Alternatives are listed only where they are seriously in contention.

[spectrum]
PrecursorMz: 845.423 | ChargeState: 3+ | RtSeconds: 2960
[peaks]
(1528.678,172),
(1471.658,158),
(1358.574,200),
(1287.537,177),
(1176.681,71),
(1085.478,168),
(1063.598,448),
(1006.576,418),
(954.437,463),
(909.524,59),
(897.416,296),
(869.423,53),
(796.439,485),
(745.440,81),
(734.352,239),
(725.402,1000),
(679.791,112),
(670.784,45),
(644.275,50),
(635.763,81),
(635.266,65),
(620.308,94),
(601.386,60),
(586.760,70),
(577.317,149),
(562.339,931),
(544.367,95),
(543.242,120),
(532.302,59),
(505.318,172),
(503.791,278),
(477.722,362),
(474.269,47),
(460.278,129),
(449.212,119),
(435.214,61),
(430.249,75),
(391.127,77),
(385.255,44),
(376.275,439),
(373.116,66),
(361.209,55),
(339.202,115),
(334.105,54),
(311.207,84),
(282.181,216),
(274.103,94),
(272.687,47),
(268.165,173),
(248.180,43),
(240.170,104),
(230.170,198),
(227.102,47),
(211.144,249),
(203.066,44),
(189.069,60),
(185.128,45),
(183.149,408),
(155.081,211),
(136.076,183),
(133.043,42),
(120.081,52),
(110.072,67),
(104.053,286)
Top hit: (+229.16)-MVC(+57.02)NYGMSDALGPLAYGEK(+229.16), almost certain
Elemental formula: C105[13C]8H178N24[15N]2O33S3 | Bond coverage: 17 of 18 | Source protein: ATP-dependent zinc metalloprotease FtsH (ftsH, A0ABX6NET4) | Residues: 501-519 | Organism: Oceanidesulfovibrio marinus | Measured neutral mass: 2533.247 Da
Interpreted peaks:
mz,ion
104.053,immonium M
133.043,immonium C(cam)
136.076,immonium Y
155.081,int GP
183.149,int PL-CO
185.128,int AL
189.069,int GM
203.066,int SD
211.144,int PL
230.170,intact tag
268.165,int LGP
274.103,int SDA
282.181,int PLA
334.105,int MSD
339.202,int ALGP
361.209,b1
376.275,y1
391.127,int GMSD
460.278,b2
503.791,y7++
505.318,y2
532.302,y8++
562.339,y3
620.308,b3
725.402,y4
734.352,b4
796.439,y5
869.423,a5
897.416,b5
909.524,y6
954.437,b6
1006.576,y7
1063.598,y8
1085.478,b7
1176.681,y9
1287.537,b9
1358.574,b10
1471.658,b11
1528.678,b12

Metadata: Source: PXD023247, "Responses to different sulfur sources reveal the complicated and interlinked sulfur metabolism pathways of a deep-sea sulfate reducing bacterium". The sample was sourced from Oceanidesulfovibrio marinus. Sample details: run type: fraction series; strain: CS1; material: cells. Proteins were proteolysed with trypsin. The instrument was Q Exactive Plus, and the fragmentation method was HCD.